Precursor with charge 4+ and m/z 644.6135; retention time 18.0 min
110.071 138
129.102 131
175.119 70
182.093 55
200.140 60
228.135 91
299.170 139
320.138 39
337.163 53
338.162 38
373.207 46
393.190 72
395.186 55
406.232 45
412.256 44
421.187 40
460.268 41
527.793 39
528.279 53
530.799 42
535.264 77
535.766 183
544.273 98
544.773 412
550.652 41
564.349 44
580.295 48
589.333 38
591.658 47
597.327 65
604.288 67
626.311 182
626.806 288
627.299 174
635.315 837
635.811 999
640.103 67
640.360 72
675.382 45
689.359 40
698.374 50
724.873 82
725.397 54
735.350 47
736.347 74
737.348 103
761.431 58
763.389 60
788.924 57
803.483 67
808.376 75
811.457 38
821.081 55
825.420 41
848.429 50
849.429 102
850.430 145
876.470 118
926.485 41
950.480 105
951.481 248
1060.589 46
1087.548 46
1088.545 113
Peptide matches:
  IYRLEKPVKAAHDKDLTHVWR (99%)
Formula: C118H187N35O30
Theoretical neutral mass: 2574.4183 Da
Error: +2.6 ppm
Share of listed intensity explained: 19%
Bonds covered: 12 of 20
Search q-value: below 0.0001
Order not shown by the fragments: I1-E5, P7-V8, A11-D13, V19-W20
Peak identities: y1 at 175.119, y3 at 460.268, y4 at 597.327, y4^2 at 299.170, y5 at 698.374, y6 at 811.457, y6^2 at 406.232, y7 at 926.485, y8^2 at 527.793, y11^2 at 689.359, y12^2 at 724.873, y13^2 at 788.924, y15^3 at 591.658, b5 at 675.382, b6 at 803.483, b9^2 at 564.349, b13^2 at 761.431, b14^3 at 550.652, y4-17 at 580.295, p-18^4 at 640.103, p-17^4 at 640.360, imm. H at 110.071
Looks chimeric with: QAHTLNIDMSR/2 at m/z 643.32, with b3 at 337.163, y3 at 393.190, y6 at 735.350, y7 at 848.429

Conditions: Biological source: Akkermansia muciniphila ATCC BAA-835. Digestion: trypsin. Measured on Orbitrap Exploris 480 (HCD).